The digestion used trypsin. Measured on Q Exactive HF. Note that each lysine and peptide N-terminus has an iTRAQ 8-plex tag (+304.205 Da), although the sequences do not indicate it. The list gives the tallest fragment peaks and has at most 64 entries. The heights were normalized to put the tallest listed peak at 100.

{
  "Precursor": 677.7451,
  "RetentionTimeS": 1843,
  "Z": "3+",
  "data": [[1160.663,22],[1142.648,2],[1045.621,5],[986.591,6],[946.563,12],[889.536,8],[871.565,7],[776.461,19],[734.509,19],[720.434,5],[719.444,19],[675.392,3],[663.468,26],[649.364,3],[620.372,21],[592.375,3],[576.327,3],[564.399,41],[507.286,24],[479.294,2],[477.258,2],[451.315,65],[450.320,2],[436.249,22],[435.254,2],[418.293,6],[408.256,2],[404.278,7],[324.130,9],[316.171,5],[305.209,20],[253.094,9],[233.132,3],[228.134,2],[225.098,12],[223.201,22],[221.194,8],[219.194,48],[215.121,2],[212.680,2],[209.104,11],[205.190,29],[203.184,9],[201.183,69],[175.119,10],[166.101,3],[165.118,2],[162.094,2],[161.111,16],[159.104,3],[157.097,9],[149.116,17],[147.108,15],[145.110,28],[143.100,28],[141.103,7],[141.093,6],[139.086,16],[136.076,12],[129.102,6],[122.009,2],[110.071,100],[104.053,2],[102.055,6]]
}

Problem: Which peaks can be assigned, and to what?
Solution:
451.315 y(1)
564.399 y(2)
663.468 y(3)
734.509 y(4)
871.565 y(5)
986.591 y(6)
436.249 b(1)
507.286 b(2)
620.372 b(3)
719.444 b(4)
776.461 b(5)
889.536 b(6)
946.563 b(7)
1045.621 b(8)
1160.663 b(9)
649.364 b(10)(2+)
1142.648 b(9)-18
408.256 a(1)
479.294 a(2)
592.375 a(3)
129.102 int. VG-28
157.097 int. VG
209.104 int. HA
225.098 int. DH-28
228.134 int. GLG
253.094 int. DH
324.130 int. DHA
104.053 M immonium
110.071 H immonium
305.209 tag ion

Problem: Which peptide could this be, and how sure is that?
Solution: MALVGLGVDHAVLK
Confidence: 99%